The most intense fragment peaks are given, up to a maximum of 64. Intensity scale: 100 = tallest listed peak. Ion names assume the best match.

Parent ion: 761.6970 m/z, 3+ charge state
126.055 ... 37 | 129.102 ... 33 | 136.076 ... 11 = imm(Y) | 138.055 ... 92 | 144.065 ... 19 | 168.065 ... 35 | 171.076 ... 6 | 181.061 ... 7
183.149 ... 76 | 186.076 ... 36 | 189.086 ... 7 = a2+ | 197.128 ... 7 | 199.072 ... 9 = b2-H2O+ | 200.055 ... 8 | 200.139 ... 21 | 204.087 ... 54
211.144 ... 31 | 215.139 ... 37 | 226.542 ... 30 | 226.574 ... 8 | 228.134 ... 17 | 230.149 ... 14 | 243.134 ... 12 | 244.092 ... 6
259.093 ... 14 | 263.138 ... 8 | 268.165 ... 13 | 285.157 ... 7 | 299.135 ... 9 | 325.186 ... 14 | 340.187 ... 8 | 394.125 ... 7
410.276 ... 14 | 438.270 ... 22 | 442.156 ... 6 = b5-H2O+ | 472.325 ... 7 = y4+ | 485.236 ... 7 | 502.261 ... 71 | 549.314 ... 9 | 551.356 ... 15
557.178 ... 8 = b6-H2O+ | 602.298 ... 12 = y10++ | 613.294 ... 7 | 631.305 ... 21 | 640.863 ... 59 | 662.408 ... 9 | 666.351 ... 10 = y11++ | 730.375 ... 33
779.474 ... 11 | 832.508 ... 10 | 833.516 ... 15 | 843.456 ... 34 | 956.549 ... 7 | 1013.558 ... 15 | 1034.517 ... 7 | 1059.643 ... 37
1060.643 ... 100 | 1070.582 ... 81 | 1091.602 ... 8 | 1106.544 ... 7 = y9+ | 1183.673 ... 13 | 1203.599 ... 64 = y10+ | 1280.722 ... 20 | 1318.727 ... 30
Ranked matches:
1. ESGADDYLTKPFDNEELLAR, toss-up, 60%
2. none of these, toss-up, 40%

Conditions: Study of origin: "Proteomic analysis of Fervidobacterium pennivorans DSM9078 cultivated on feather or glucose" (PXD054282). Sample source (organism): Fervidobacterium pennivorans DSM 9078. Sample details: strain: DSM 9078; genome: CP003260. Protease used: trypsin. MS used: Orbitrap Exploris 480.